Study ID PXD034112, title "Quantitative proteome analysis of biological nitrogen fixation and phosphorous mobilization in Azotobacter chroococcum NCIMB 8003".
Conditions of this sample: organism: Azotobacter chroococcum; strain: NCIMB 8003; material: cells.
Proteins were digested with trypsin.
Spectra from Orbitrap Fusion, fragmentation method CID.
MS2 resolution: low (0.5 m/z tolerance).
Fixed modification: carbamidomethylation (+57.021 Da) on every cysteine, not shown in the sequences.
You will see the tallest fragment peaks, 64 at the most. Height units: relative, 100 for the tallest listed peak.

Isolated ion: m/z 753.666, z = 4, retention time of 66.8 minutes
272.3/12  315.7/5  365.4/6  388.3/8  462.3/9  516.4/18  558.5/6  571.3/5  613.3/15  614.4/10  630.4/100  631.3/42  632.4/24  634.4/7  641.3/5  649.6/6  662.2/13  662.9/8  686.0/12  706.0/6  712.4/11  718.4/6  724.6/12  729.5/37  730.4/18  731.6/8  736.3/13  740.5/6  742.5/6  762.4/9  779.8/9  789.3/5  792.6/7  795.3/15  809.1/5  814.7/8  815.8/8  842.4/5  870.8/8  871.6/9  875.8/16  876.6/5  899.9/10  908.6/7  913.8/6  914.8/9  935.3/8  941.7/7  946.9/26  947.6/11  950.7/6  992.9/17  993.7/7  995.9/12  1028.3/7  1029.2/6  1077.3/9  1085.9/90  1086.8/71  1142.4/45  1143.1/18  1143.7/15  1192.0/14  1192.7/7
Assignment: TSELAKVDGDVVTLQALKDADLVNQNVR
Probability correct: 99%
PTMs: none
Theoretical neutral mass: 3010.5935 Da
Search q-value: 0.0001
Residues whose order the peaks leave open: T1-V11, T13-L14, Q15-A16, L17-K18, L22-N24, N26-R28
Fragment ions: y3 388.3, y4 516.4, b11^2 558.5, b6-NH3 or y5-NH3 613.3, y5 or b6 630.4, b19^3 662.2, b20^3 686.0, b14-H2O^2 706.0, b7-NH3 or y6-NH3 712.4, y6 or b7 729.5, y14^2 792.6, b16^2 814.7, y7 842.4, b25^3 875.8, y16^2 899.9, b18^2 935.3, b19^2 992.9, b20^2 1028.3, b21^2 1085.9, y21^2 or b22^2 1142.4, y10 1143.7, y22^2 or b23^2 1192.0